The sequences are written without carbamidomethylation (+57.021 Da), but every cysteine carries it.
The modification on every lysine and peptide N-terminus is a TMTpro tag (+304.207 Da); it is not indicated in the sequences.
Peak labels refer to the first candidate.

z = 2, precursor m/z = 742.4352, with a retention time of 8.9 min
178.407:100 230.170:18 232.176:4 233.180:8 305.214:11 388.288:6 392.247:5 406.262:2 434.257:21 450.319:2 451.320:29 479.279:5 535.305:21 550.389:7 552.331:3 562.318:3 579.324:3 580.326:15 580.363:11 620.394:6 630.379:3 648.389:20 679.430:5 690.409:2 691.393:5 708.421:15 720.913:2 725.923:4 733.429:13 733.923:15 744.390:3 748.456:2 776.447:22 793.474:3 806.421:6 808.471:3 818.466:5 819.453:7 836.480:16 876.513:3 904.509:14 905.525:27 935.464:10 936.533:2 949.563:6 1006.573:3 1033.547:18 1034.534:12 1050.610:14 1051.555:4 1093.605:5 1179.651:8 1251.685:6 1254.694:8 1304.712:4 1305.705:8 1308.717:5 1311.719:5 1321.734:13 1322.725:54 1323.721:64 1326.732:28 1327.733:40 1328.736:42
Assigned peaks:
451.32  y1+
776.45  b4+
535.31  b2+
434.26  b1+
648.39  b3+
1033.55  b6+
836.48  y4+
708.42  y3+
733.92  precursor-NH3++
904.51  b5+
1050.61  y6+
733.43  precursor-H2O++
305.21  tag ion
580.36  y2+
819.45  y4-NH3+
620.39  a3+
949.56  y5+
818.47  y4-H2O+
691.39  y3-NH3+
630.38  b3-H2O+
876.51  a5+
690.41  y3-H2O+
406.26  a1+
748.46  a4+
Possible peptides: {"ETIQQEK": "very strong, 99%"}
Modifications: only the fixed ones; Molecular formula: C52[13C]14H112N12[15N]4O21; Calculated monoisotopic mass: 1482.8539 Da; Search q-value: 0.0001; Source protein: Thymosin beta-15A (TMSB15A, P0CG34); Residues: 33-39; Precursor neutral mass: 1482.856 Da

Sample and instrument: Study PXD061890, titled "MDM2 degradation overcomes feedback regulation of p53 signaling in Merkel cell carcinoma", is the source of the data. In terms of species, the sample is from Homo sapiens. enzyme=trypsin. Instrument and fragmentation method: Orbitrap Fusion Lumos, HCD.